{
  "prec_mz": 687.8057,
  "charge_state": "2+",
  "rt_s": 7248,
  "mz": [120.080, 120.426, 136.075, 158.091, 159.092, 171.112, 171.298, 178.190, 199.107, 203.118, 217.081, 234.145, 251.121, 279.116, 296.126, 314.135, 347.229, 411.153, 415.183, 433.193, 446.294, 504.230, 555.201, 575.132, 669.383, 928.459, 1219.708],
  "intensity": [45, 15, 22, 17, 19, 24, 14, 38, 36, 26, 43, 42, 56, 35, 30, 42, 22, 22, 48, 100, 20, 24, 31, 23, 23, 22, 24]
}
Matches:
* FMVQSMFAPTDT	90%
PTMs: none
Precursor mass error: -2.0 ppm
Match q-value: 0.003
Taxon: Homo sapiens
Order not shown by the fragments: F1-M2, V3-F7, P9-T12
What each peak is:
y4 433.193
a2 251.121
y4-18 415.183
imm F 120.080
y2-18 217.081
internal-PTD 314.135
internal-PT 199.107
b2 279.116
internal-PTD-18 296.126
y5 504.230
internal-PT-28 171.112

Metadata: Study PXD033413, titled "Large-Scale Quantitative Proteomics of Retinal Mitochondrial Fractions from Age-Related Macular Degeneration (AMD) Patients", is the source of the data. The sample derives from Homo sapiens. Sample conditions: material: retinal pigment epithelium, organelle-enriched fraction; clinical group: early AMD (Minnesota Grading System stage 2). The enzyme used for digestion was trypsin. Instrument = Orbitrap Fusion Lumos.